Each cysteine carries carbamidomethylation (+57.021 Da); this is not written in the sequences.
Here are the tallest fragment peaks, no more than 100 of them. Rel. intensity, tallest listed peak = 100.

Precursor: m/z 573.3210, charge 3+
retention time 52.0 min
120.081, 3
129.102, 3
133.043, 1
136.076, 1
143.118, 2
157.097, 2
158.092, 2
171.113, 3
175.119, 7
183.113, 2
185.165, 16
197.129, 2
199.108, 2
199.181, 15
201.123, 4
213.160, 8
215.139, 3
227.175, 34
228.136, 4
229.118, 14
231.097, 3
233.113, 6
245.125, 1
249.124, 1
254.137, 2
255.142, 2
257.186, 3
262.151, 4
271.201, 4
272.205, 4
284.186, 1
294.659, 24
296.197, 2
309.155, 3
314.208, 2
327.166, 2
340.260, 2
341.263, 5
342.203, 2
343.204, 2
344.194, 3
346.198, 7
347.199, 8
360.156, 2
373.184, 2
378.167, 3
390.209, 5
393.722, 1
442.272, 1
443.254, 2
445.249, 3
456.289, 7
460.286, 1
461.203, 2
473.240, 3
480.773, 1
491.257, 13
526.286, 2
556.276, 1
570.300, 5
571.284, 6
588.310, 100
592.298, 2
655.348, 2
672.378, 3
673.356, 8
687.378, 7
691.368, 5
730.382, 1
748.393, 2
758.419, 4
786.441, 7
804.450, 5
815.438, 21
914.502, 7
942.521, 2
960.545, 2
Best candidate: VLTEFTLVGAVPTQSR, probability 0.99
Mods: none
Elemental formula: C77H128N20O24
Calculated mass: 1716.9410 Da
Share of listed intensity explained: 66%
Protein match: Uncharacterized protein (MXAN_6116, Q1CZC2)
Location: 230-245
Protein's organism: Myxococcus xanthus
Precursor neutral mass: 1716.941 Da
Residues whose order the peaks leave open: V1-L2, F5-T6
Peak labels:
imm F	120.081
internal VG-CO	129.102
internal AV-CO	143.118
internal VG	157.097
y1-NH3	158.092
internal AV	171.113
y1	175.119
a2	185.165
internal VP	197.129
internal PT	199.108
b2	213.160
internal LT	215.139
internal VGA	228.136
internal TE	231.097
y2-NH3	245.125
internal FT	249.124
y2	262.151
y5++	294.659
b3-H2O	296.197
internal PTQ-H2O	309.155
b3	314.208
internal PTQ	327.166
y6++	344.194
internal TEF-H2O	360.156
y3-NH3	373.184
internal TEF	378.167
y3	390.209
b4	443.254
y4	491.257
y5-H2O	570.300
y5-NH3	571.284
y5	588.310
b6-H2O	673.356
y6	687.378
b6	691.368
y7	758.419
b7-H2O	786.441
b7	804.450
y8	815.438
y9	914.502
b9	960.545

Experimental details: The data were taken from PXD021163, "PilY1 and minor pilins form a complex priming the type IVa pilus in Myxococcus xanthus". The origin of the sample is Myxococcus xanthus DK 1622. Experimental condition: strain: DK1622 derivative. The enzyme used for digestion was trypsin. Run on Q Exactive.